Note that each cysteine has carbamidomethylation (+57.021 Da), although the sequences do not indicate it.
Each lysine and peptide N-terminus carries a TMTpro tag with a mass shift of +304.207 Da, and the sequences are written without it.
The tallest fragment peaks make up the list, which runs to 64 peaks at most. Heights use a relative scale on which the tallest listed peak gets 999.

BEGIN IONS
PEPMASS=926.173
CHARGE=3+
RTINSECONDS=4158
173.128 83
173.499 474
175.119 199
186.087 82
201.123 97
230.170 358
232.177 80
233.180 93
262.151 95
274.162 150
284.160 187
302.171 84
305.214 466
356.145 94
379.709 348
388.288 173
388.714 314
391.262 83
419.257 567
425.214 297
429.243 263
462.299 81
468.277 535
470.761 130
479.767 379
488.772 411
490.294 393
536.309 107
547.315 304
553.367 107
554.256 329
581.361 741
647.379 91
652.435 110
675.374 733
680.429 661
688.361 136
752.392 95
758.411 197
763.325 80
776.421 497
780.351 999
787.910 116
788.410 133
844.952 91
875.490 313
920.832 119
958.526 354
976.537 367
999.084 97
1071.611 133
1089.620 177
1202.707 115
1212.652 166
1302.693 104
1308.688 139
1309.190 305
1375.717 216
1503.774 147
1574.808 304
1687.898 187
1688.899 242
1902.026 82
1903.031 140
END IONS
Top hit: NAGQTVTIIAQYKPEEYSR, probability 0.99
Calculated mass: 2775.5052 Da; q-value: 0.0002; Protein: Disks large homolog 4 (Dlg4, P31016); Organism: Rattus norvegicus; Measured neutral mass: 2775.497 Da; Residues whose order the peaks leave open: P14-E15
Explained peaks: 173.13 int. TV-CO | 175.12 y1 | 186.09 int. GQ | 201.12 int. TV | 262.15 y2 | 284.16 int. TVT-H2O | 302.17 int. TVT | 305.21 whole tag | 356.15 int. PEE | 391.26 a1 | 419.26 b1 | 425.21 y3 | 462.30 a2 | 490.29 b2 | 547.32 b3 | 554.26 y4 | 647.38 a4 | 675.37 b4 | 688.36 y8++ | 752.39 y9++ | 758.41 b5-H2O | 763.33 y6-NH3 | 776.42 b5 | 780.35 y6 | 787.91 y10++ | 788.41 y10++ isotope | 875.49 b6 | 958.53 b7-H2O | 976.54 b7 | 999.08 b13++ | 1071.61 b8-H2O | 1089.62 b8 | 1202.71 b9 | 1212.65 y7 | 1375.72 y8 | 1503.77 y9 | 1574.81 y10 | 1687.90 y11 | 1688.90 y11 isotope | 1902.03 y13 | 1903.03 y13 isotope

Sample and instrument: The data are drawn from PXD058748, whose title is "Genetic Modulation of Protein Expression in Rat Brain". Organism of origin: Rattus norvegicus. Experimental condition: material: whole brain. The digestion used trypsin. Acquired on Orbitrap Fusion with HCD.